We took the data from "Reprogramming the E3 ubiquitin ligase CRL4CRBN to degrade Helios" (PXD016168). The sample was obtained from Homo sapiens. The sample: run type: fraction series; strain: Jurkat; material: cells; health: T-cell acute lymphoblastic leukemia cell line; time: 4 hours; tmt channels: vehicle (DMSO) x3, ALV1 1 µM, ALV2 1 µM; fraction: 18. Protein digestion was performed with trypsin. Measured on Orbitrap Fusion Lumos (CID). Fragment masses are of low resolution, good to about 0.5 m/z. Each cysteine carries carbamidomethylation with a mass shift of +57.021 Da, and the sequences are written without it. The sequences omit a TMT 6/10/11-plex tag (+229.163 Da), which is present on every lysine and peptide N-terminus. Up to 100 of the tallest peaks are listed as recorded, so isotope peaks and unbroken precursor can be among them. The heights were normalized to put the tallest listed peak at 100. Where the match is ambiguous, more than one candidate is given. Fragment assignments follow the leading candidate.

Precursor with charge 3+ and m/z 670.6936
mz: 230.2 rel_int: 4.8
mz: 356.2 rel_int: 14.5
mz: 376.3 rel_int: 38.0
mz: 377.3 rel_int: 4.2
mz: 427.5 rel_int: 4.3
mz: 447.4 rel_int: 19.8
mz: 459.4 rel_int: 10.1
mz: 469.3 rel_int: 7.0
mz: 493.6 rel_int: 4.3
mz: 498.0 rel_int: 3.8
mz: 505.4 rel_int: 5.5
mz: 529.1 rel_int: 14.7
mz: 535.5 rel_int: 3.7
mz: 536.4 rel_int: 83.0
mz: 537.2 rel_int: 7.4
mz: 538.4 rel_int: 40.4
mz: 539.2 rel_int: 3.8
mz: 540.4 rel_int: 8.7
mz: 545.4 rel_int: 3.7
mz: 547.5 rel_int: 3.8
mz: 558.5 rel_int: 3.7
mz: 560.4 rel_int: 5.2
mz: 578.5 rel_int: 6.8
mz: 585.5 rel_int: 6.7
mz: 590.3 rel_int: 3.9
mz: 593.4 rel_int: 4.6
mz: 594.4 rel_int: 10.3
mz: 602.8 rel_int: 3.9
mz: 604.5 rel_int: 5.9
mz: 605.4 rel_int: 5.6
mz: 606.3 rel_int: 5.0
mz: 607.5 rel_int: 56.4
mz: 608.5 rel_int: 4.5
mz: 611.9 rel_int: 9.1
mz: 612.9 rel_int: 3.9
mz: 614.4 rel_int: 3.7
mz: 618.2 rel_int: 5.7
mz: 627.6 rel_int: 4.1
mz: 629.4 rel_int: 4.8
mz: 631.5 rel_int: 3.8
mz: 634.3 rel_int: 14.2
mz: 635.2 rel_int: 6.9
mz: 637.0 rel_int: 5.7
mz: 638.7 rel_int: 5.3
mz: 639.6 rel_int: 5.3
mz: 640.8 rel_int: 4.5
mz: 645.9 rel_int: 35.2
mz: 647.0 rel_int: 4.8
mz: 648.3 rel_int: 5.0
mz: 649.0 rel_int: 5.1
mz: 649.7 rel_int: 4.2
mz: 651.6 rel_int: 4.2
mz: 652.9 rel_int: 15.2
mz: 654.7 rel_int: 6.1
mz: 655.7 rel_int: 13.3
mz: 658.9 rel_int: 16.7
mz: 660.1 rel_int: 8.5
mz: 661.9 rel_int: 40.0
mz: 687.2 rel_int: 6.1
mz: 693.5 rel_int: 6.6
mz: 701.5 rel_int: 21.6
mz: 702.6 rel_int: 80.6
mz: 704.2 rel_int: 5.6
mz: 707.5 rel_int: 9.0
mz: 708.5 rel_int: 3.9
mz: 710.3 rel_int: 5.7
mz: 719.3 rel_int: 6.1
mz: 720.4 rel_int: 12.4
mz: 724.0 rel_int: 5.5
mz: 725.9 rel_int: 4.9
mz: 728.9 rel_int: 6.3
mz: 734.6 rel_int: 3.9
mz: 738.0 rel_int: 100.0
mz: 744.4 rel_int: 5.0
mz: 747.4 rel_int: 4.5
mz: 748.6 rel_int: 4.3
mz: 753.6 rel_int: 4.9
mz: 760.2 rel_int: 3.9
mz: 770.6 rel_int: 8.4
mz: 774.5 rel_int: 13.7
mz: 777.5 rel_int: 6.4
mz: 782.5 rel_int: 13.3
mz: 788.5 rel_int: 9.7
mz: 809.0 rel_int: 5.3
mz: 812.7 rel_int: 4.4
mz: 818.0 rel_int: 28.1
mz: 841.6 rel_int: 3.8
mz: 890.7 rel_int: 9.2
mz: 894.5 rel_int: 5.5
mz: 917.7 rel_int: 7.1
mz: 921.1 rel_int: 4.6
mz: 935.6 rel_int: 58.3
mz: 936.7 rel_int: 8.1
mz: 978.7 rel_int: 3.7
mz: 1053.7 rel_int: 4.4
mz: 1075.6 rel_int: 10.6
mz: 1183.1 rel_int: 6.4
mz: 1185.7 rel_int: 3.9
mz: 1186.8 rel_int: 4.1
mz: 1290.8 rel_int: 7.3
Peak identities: 376.3 is y1 +K; 536.4 is y2 +C; 607.5 is y3 +A; 720.4 is y4 +L; 978.7 is y6 +EE; 1075.6 is y7 +P; 538.4 is y7^2+; 611.9 is y8^2+ +F; 655.7 is y9^2+ +S; 545.4 is b3 +DSL; 701.5 is b5 +GV; 788.5 is b6 +S; 935.6 is b7 +F; 1290.8 is b10 +PEE; 645.9 is b10^2+; 702.6 is b11^2+ +L; 738.0 is b12^2+ +A; 818.0 is b13^2+ +C; 770.6 is b6-H2O; 459.4 is b7-H2O^2+; 377.3 is y1 M+1; 537.2 is y2 M+1; 608.5 is y3 M+1; 936.7 is b7 M+1
Ranking: {"DSLGVSFPEELACK": "99%"}
Mods: only the fixed ones; Theoretical neutral mass: 2009.0545 Da; Precursor mass error: +2.2 ppm; Matched intensity: 56%; Bond coverage: 9 of 13; Source protein: Period circadian protein homolog 2 (PER2, O15055); Taxon: Homo sapiens